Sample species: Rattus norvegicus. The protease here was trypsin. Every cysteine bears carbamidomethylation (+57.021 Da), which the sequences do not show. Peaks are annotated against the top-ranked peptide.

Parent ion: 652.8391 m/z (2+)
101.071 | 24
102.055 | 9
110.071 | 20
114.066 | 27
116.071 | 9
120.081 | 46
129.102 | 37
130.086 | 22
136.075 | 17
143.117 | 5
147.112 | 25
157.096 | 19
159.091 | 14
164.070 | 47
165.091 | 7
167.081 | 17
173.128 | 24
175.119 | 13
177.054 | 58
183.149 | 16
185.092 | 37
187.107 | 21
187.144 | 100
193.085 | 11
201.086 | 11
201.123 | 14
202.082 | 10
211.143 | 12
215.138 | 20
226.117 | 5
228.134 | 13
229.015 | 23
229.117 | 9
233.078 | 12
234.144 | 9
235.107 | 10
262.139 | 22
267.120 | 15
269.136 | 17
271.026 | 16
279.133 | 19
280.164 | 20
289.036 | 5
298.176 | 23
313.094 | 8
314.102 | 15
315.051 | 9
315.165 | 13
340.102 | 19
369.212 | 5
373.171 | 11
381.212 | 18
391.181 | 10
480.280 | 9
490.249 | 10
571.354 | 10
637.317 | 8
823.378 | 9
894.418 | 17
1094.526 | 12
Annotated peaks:
- 147.112: y(1) +K
- 262.139: y(2) +D
- 391.181: y(3) +E
- 490.249: y(4) +V
- 637.317: y(5) +F
- 823.378: y(7) +AD
- 894.418: y(8) +A
- 1094.526: y(10) +SI
- 211.143: b(2) +LP
- 298.176: b(3) +S
- 129.102: y(1)-H2O
- 130.086: y(1)-NH3
- 373.171: y(3)-H2O
- 280.164: b(3)-H2O
- 183.149: a(2)
- 369.212: int(PSIA)
- 102.055: imm E
- 120.081: imm F
Putative peptide: LPSIAADFVEDK
ID confidence: 99%
Matched intensity: 29%; Bonds covered: 9 of 11; Source protein: Albumin (Alb, P02770); Neutral mass: 1303.664 Da; Specificity: one end was not made by the enzyme; Residues the ladder does not order: L1-P2, A6-D7